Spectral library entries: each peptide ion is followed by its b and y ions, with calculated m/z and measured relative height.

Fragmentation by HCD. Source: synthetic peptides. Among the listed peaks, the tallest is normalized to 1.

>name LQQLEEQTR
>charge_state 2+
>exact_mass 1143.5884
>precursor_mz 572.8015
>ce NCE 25
mass/charge,I,assignment
175.12,0.05,y(1)+
242.15,1.00,b(2)+
276.17,0.08,y(2)+
370.21,0.31,b(3)+
388.20,0.01,y(6)++
404.23,0.09,y(3)+
452.23,0.13,y(7)++
483.29,0.08,b(4)+
516.26,0.16,y(8)++
533.27,0.20,y(4)+
612.34,0.03,b(5)+
662.31,0.36,y(5)+
741.38,0.01,b(6)+
775.39,0.39,y(6)+
903.45,0.91,y(7)+
1031.51,0.01,y(8)+
//

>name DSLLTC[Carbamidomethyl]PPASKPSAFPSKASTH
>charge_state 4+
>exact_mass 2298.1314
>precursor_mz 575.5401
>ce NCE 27
mass/charge,I,assignment
156.08,0.12,y(1)+
203.07,0.10,b(2)+
316.15,0.20,b(3)+
364.19,0.08,y(7)++
377.19,0.01,y(11)+++
415.19,0.02,y(4)+
429.23,0.07,b(4)+
504.93,0.07,y(15)+++
530.28,0.03,b(5)+
537.28,0.83,y(16)+++
543.29,0.01,y(5)+
565.29,0.06,y(11)++
590.63,0.40,y(17)+++
624.31,0.25,y(18)+++
629.33,0.01,y(12)++
630.32,0.02,y(6)+
662.00,0.30,y(19)+++
672.85,0.02,y(13)++
699.70,0.03,y(20)+++
708.37,0.02,y(14)++
727.37,0.09,y(7)+
756.89,0.18,y(15)++
805.42,1.00,y(16)++
885.44,0.07,y(17)++
935.96,0.04,y(18)++
1129.56,0.02,y(11)+
//

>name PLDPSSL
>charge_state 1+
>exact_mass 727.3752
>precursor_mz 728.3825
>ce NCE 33
mass/charge,I,assignment
211.14,0.09,b(2)+
219.13,0.12,y(2)+
306.17,0.12,y(3)+
326.17,0.84,b(3)+
403.22,1.00,y(4)+
510.26,0.11,b(5)+
518.25,0.35,y(5)+
//

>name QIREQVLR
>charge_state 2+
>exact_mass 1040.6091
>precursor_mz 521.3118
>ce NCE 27
mass/charge,I,assignment
175.12,1.00,y(1)+
288.20,0.07,y(2)+
377.71,0.06,b(6)++
387.27,0.07,y(3)+
398.25,0.05,b(3)+
457.28,0.07,y(7)++
515.33,0.22,y(4)+
527.29,0.18,b(4)+
644.37,0.15,y(5)+
754.42,0.36,b(6)+
867.50,0.63,b(7)+
//

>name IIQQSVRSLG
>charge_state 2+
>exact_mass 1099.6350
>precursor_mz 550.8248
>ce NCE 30
mass/charge,I,assignment
189.12,0.04,y(2)+
227.18,0.40,b(2)+
355.23,0.17,b(3)+
413.25,0.03,b(7)++
432.26,0.18,y(4)+
437.74,0.17,y(8)++
456.77,0.08,b(8)++
494.28,0.07,y(9)++
531.32,0.13,y(5)+
618.36,0.47,y(6)+
746.42,0.67,y(7)+
874.47,1.00,y(8)+
912.53,0.09,b(8)+
987.56,0.13,y(9)+
//

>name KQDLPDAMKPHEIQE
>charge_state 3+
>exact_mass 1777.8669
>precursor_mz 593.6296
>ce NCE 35
mass/charge,I,assignment
148.06,0.72,y(1)+
257.16,0.23,b(2)+
276.12,0.51,y(2)+
349.18,0.03,b(6)++
372.19,0.38,b(3)+
389.20,0.05,y(3)+
485.27,1.00,b(4)+
631.32,0.67,b(11)++
647.81,0.15,y(11)++
655.30,0.13,y(5)+
695.84,0.69,b(12)++
697.35,0.56,b(6)+
704.35,0.03,y(12)++
752.36,0.64,y(6)+
768.39,0.33,b(7)+
816.41,0.03,b(14)++
880.45,0.15,y(7)+
899.43,0.28,b(8)+
1011.49,0.08,y(8)+
1027.52,0.05,b(9)+
1082.53,0.05,y(9)+
1197.56,0.03,y(10)+
1294.61,0.08,y(11)+
//

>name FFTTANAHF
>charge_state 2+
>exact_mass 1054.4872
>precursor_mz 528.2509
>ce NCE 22
mass/charge,I,assignment
166.09,0.02,y(1)+
295.14,0.39,b(2)+
303.15,0.03,y(2)+
374.18,0.01,y(3)+
381.18,0.05,y(7)++
396.19,0.08,b(3)+
445.71,0.07,b(8)++
454.72,0.03,y(8)++
488.23,0.05,y(4)+
497.24,0.02,b(4)+
559.26,0.11,y(5)+
568.28,0.01,b(5)+
660.31,0.22,y(6)+
761.36,1.00,y(7)+
890.42,0.02,b(8)+
908.43,0.08,y(8)+
//

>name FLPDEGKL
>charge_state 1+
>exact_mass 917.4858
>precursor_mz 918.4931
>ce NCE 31
mass/charge,I,assignment
260.20,0.07,y(2)+
261.16,0.06,b(2)+
317.22,0.11,y(3)+
446.26,0.18,y(4)+
561.29,0.06,y(5)+
602.28,0.02,b(5)+
658.34,1.00,y(6)+
659.30,0.02,b(6)+
771.42,0.05,y(7)+
787.40,0.02,b(7)+
//

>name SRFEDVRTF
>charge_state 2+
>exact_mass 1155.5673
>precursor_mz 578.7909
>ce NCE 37
mass/charge,I,assignment
166.09,0.07,y(1)+
244.14,0.07,b(2)+
267.13,0.10,y(2)+
318.14,0.01,b(5)++
391.21,0.02,b(3)+
423.24,0.04,y(3)+
445.73,0.09,b(7)++
496.25,0.02,b(8)++
520.25,0.11,b(4)+
522.30,0.77,y(4)+
535.27,0.01,y(8)++
635.28,1.00,b(5)+
637.33,0.09,y(5)+
734.35,0.09,b(6)+
766.37,0.12,y(6)+
913.44,0.23,y(7)+
//

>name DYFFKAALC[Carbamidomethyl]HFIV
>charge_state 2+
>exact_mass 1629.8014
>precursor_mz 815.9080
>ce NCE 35
mass/charge,I,assignment
118.09,0.03,y(1)+
231.17,0.10,y(2)+
279.10,1.00,b(2)+
426.17,0.57,b(3)+
515.30,0.16,y(4)+
529.79,0.03,y(9)++
573.23,0.11,b(4)+
603.33,0.02,y(10)++
627.29,0.59,b(10)++
675.33,0.09,y(5)+
700.83,0.22,b(11)++
701.33,0.17,b(5)+
757.37,0.03,b(12)++
772.37,0.15,b(6)+
788.41,0.04,y(6)+
843.40,0.15,b(7)+
859.45,0.06,y(7)+
930.49,0.17,y(8)+
956.49,0.18,b(8)+
1058.58,0.14,y(9)+
1116.52,0.42,b(9)+
1205.65,0.09,y(10)+
1253.58,0.08,b(10)+
//

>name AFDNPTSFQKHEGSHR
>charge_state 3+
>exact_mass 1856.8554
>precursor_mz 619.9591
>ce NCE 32
mass/charge,I,assignment
175.12,0.16,y(1)+
219.11,0.16,b(2)+
334.14,0.12,b(3)+
361.67,0.04,y(6)++
456.23,0.15,y(4)+
563.28,0.09,y(9)++
585.27,0.15,y(5)+
606.80,0.17,y(10)++
657.32,0.23,y(11)++
705.85,1.00,y(12)++
722.33,0.31,y(6)+
762.87,0.28,y(13)++
820.38,0.48,y(14)++
850.43,0.11,y(7)+
978.49,0.04,y(8)+
1125.55,0.03,y(9)+
//

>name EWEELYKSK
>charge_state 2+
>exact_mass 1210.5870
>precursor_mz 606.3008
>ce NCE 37
mass/charge,I,assignment
147.11,0.25,y(1)+
234.14,1.00,y(2)+
316.13,0.25,b(2)+
319.70,0.03,y(5)++
362.24,0.89,y(3)+
445.17,0.11,b(3)+
525.30,0.85,y(4)+
541.78,0.01,y(8)++
574.21,0.04,b(4)+
638.39,0.55,y(5)+
767.43,0.49,y(6)+
896.47,0.59,y(7)+
1082.55,0.01,y(8)+
//

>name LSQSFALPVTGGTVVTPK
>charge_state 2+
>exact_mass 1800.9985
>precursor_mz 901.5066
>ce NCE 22
mass/charge,I,assignment
244.17,0.08,y(2)+
345.21,0.08,y(3)+
563.28,0.05,b(5)+
634.32,0.15,b(6)+
747.40,0.27,b(7)+
758.44,0.02,y(8)+
801.45,0.02,y(16)++
1055.61,1.00,y(11)+
1168.69,0.15,y(12)+
1239.73,0.18,y(13)+
1386.80,0.02,y(14)+
1457.80,0.05,b(15)+
1473.83,0.02,y(15)+
1558.85,0.02,b(16)+
//